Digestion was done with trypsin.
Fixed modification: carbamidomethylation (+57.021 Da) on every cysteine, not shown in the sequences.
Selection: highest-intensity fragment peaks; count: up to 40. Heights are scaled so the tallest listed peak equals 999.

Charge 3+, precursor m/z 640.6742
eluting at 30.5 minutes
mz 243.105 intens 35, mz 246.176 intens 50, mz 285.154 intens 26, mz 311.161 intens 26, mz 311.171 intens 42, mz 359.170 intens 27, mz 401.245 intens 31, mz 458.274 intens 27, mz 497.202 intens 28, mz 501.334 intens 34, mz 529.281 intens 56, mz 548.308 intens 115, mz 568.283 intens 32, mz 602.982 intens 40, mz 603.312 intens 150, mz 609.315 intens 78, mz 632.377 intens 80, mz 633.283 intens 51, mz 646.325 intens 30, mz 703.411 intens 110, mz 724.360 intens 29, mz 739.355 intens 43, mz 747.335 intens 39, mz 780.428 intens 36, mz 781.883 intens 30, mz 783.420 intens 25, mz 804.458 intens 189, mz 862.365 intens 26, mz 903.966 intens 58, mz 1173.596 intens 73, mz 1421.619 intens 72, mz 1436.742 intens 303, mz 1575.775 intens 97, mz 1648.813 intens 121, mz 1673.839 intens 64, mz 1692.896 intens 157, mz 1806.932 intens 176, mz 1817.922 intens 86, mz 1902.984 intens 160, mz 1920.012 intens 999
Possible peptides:
- INGAKPEDYKTAMGVVVK [confident, 99%]
Elemental formula: C85H142N22O26S | Theoretical neutral mass: 1919.0186 Da | Explained intensity: 68% | Backbone bonds with an ion: 11 of 17 | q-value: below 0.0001 | Residues whose order the peaks leave open: A4-K5, P6-D8, Y9-K10, G14-V15, V17-K18
Annotated peaks:
mz 243.105 intens 35 "unknown", mz 246.176 intens 50 "y2", mz 285.154 intens 26 "b3", mz 311.161 intens 26 "unknown", mz 311.171 intens 42 "unknown", mz 359.170 intens 27 "int. AMGV", mz 401.245 intens 31 "unknown", mz 458.274 intens 27 "y9-NH3(2+)", mz 497.202 intens 28 "unknown", mz 501.334 intens 34 "y5", mz 529.281 intens 56 "unknown", mz 548.308 intens 115 "y10(2+)", mz 568.283 intens 32 "unknown", mz 602.982 intens 40 "y17(3+)", mz 603.312 intens 150 "unknown", mz 609.315 intens 78 "b11(2+)", mz 632.377 intens 80 "y6", mz 633.283 intens 51 "int. PEDYK", mz 646.325 intens 30 "unknown", mz 703.411 intens 110 "y7", mz 724.360 intens 29 "unknown", mz 739.355 intens 43 "unknown", mz 747.335 intens 39 "unknown", mz 780.428 intens 36 "unknown", mz 781.883 intens 30 "unknown", mz 783.420 intens 25 "unknown", mz 804.458 intens 189 "y8", mz 862.365 intens 26 "unknown", mz 903.966 intens 58 "y17(2+)", mz 1173.596 intens 73 "unknown", mz 1421.619 intens 72 "unknown", mz 1436.742 intens 303 "y13", mz 1575.775 intens 97 "b15", mz 1648.813 intens 121 "unknown", mz 1673.839 intens 64 "unknown", mz 1692.896 intens 157 "y16", mz 1806.932 intens 176 "y17", mz 1817.922 intens 86 "unknown", mz 1902.984 intens 160 "unknown", mz 1920.012 intens 999 "parent"